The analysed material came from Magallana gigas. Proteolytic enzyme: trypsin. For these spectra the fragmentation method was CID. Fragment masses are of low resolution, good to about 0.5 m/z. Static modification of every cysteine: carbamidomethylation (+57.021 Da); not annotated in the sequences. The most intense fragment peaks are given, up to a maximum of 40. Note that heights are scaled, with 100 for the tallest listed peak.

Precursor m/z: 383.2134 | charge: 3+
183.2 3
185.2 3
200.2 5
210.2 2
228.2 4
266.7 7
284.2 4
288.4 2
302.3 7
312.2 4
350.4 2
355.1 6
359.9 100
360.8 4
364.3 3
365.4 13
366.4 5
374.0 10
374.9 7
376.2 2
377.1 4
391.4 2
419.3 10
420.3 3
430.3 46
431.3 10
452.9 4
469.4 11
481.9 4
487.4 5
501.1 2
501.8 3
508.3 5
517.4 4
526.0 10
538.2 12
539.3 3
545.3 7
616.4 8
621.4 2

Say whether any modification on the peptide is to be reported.
No reportable modification.

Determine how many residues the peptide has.
Number of residues: 10.

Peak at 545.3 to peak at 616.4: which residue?
The spacing of 71.1 matches alanine (A), whose residue mass is 71.0.

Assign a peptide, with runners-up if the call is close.
PLAHLADPWK
ID confidence: confident, 99%
Close rivals: none close

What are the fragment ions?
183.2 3 a2
185.2 3 n/a
200.2 5 n/a
210.2 2 n/a
228.2 4 n/a
266.7 7 n/a
284.2 4 n/a
288.4 2 n/a
302.3 7 n/a
312.2 4 n/a
350.4 2 n/a
355.1 6 n/a
359.9 100 b7++
360.8 4 n/a
364.3 3 n/a
365.4 13 y6++
366.4 5 n/a
374.0 10 n/a
374.9 7 n/a
376.2 2 n/a
377.1 4 n/a
391.4 2 n/a
419.3 10 b4
420.3 3 b4 13C
430.3 46 y3
431.3 10 y3 13C
452.9 4 n/a
469.4 11 y8++
481.9 4 n/a
487.4 5 n/a
501.1 2 n/a
501.8 3 n/a
508.3 5 n/a
517.4 4 n/a
526.0 10 y9++
538.2 12 n/a
539.3 3 n/a
545.3 7 y4
616.4 8 y5
621.4 2 n/a

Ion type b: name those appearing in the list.
b4 and b7.

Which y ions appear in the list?
y3, y4, y5, y6, y8 and y9.

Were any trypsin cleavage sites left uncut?
No missed cleavages.

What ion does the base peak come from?
The ion at m/z 359.9 is b7++, corresponding to the first 7 residues (PLAHLAD), charge 2+.